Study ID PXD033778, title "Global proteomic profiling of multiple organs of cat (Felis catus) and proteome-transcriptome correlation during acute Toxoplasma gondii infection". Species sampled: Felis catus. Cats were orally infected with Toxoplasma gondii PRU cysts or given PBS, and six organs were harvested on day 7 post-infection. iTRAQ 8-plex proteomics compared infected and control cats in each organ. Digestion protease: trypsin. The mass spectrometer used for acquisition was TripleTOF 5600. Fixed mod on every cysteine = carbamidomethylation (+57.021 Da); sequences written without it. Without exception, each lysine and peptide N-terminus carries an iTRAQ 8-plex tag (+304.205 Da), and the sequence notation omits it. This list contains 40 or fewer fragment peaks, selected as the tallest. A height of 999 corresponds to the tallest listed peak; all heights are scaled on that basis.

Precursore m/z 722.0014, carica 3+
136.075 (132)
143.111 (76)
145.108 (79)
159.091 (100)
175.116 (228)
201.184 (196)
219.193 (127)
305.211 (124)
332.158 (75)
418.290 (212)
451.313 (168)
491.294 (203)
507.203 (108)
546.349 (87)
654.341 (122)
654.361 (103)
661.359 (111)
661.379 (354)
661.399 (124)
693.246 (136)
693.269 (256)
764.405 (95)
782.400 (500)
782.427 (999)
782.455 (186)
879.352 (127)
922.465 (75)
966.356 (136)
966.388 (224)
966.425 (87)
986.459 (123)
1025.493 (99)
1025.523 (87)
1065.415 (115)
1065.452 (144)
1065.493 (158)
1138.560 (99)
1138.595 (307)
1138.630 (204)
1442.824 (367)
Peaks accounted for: 175.12: y1 +R, 507.20: y4 +GCD, 693.27: y6 +GE, 879.35: y7 +W, 966.39: y8 +S, 1065.45: y9 +V, 491.29: b1 +W, 654.36: b2 +Y, 782.43: b3 +Q, 986.46: b5 +M[Oxidation]G, 764.41: b3-H2O, 136.08: imm Y, 159.09: imm W
Interpretation: WYQM[Oxidation]GIVSWGEGCDR
Estimated confidence: firm, 99%
PTMs: oxidation on M4; Formula: C88[13C]7H138N25[15N]O28S2; Theoretical neutral mass: 2162.9820 Da; Error: +0.1 ppm; Share of listed intensity explained: 39%; Backbone bonds with an ion: 10 of 14; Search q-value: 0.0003; Observed mass: 2162.982 Da